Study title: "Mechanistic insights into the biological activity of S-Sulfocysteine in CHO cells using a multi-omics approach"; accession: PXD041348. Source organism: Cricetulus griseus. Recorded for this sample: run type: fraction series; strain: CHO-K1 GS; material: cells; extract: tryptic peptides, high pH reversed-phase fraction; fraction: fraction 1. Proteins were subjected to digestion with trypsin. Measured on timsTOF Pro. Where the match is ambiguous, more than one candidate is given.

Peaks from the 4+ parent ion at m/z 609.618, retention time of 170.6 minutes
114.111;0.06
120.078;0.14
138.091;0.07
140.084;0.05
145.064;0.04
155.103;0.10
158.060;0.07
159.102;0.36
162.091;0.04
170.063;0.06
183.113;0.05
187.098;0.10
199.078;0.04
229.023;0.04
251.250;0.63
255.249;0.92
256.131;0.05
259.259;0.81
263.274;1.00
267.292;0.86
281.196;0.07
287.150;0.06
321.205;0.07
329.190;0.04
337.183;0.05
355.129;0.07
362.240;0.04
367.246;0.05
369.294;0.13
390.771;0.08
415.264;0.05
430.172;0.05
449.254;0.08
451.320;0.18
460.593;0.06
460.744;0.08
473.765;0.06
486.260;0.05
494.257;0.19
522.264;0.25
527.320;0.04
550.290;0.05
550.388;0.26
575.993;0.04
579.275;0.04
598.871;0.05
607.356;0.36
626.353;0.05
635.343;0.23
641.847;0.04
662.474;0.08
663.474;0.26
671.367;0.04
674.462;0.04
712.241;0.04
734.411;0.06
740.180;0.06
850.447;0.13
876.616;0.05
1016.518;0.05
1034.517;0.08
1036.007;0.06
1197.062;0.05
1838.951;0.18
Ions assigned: b(1) = 362.240 | y(1) = 451.320 | b(2) = 522.264 | y(2) = 550.388 | a(3) = 607.356 | b(3) = 635.343 | y(3) = 663.474 | b(4) = 734.411 | b(7)-H2O = 1016.518 | b(7) = 1034.517
Peptide: (tmtpro)-GC(cam)IVDANLSVLNLVIVK(tmtpro) (confidence 99%)
Modifications: a TMTpro tag on the N-terminus, carbamidomethylation on C2 and a TMTpro tag on K17; Formula: C97[13C]14H193N23[15N]4O30S; Theoretical neutral mass: 2434.4478 Da; Explained intensity: 19%; Bonds covered: 8 of 16; Measured neutral mass: 2434.443 Da